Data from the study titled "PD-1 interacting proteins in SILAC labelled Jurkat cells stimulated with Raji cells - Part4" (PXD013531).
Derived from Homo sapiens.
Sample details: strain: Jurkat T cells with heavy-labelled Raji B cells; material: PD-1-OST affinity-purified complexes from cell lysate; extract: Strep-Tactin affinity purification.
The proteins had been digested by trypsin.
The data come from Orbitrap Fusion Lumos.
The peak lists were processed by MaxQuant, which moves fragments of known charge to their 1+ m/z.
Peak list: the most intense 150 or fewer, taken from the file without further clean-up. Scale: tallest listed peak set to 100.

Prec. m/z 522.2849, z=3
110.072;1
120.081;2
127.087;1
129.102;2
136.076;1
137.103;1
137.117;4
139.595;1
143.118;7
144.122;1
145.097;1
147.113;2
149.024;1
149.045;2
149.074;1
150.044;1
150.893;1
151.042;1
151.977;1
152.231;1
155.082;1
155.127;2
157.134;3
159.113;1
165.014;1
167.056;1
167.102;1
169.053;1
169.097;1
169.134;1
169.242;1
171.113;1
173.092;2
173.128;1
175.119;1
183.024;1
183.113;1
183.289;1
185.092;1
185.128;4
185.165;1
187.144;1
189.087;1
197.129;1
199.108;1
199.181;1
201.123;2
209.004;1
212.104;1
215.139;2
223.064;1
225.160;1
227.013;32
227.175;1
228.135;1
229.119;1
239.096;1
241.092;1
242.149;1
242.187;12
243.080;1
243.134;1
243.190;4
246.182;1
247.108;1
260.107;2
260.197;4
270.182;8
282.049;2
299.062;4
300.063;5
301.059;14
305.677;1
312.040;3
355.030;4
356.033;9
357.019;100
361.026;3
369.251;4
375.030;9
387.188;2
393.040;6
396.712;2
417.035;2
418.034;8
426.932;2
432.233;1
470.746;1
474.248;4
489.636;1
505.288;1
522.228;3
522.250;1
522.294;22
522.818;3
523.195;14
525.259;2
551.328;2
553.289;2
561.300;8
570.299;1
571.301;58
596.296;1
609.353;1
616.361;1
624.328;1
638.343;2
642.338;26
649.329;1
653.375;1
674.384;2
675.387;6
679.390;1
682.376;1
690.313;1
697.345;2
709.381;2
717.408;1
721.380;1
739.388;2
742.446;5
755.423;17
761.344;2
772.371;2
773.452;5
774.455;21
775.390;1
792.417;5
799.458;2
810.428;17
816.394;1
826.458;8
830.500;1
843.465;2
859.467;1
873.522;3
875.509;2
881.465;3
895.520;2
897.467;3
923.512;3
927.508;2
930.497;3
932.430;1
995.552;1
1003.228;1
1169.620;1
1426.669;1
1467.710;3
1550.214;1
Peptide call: MQK(+8.01)EITALAPSTMK(+8.01)
P(correct): 0.99
Calculated mass: 1563.8335 Da
Explained peaks: y1-H2O (137.117); y1 (155.127); b2-NH3 (243.080); b2 (260.107); b7-H2O^2+ (396.712); y4 (474.248); prec^3+ (522.294); b4 (525.259); y5-H2O (553.289); y5 (571.301); y6-H2O (624.328); b5 (638.343); y6 (642.338); y12^2+ (653.375); b13-NH3^2+ (697.345); y13^2+ (717.408); b6-H2O (721.380); b6 (739.388); y7 (755.423); b7-H2O (792.417); b7 (810.428); y8 (826.458); a8 (895.520); b8 (923.512); y9 (927.508)